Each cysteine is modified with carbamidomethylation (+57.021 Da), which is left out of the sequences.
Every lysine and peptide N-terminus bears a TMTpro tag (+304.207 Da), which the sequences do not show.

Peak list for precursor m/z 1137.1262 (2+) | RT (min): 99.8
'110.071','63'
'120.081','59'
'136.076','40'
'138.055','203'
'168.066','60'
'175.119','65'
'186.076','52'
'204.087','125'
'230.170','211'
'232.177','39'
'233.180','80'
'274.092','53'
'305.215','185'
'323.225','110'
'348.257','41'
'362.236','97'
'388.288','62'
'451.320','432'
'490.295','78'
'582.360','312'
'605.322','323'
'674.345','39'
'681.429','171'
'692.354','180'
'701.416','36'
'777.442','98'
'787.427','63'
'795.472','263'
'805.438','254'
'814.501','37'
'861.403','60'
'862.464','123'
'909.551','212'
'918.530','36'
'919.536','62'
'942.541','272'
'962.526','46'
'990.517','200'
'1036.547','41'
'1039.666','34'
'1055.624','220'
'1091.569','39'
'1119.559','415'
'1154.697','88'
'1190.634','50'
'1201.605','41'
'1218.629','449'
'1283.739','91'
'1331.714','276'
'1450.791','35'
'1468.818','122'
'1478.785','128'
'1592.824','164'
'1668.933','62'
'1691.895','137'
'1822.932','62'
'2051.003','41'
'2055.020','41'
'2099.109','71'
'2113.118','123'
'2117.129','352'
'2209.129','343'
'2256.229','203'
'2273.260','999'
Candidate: GQDSLGQEVLFNVMK
ID confidence: high, 99%
Chemical formula: C88[13C]14H167N21[15N]4O30S
Monoisotopic mass: 2272.2382 Da
Cleavages seen: 14 of 14
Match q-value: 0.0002
From protein: Ecotropic viral integration site 5-like (Evi5l, A0A0G2K1A4)
Protein positions: 175-189
Protein's organism: Rattus norvegicus
Order taken from the database: none
Assignments:
Imm-F 120.081
whole tag 305.215
b(1)+ 362.236
y(1)+ 451.320
b(2)+ 490.295
y(2)+ 582.360
b(3)+ 605.322
b(4)-H2O+ 674.345
y(3)+ 681.429
b(4)+ 692.354
a(5)+ 777.442
b(5)-H2O+ 787.427
y(4)+ 795.472
b(5)+ 805.438
b(6)+ 862.464
y(5)+ 942.541
a(7)+ 962.526
b(7)+ 990.517
y(6)+ 1055.624
a(8)+ 1091.569
b(8)+ 1119.559
y(7)+ 1154.697
a(9)+ 1190.634
b(9)-NH3+ 1201.605
b(9)+ 1218.629
y(8)+ 1283.739
b(10)+ 1331.714
a(11)+ 1450.791
y(10)+ 1468.818
b(11)+ 1478.785
b(12)+ 1592.824
y(12)+ 1668.933
b(13)+ 1691.895
b(14)+ 1822.932
p+ 2273.260

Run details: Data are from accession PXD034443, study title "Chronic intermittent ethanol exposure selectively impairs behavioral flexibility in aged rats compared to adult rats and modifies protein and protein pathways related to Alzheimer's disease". Sample source (organism): Rattus norvegicus. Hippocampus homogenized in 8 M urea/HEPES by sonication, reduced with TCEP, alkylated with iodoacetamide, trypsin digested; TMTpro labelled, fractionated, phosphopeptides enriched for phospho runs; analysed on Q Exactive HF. Sample details: material: hippocampus; time: young adult (8 weeks old at start); tmt mix: ethanol gavage and water gavage rats; fraction: 5. Cleaved with trypsin. The spectra were recorded on Q Exactive HF.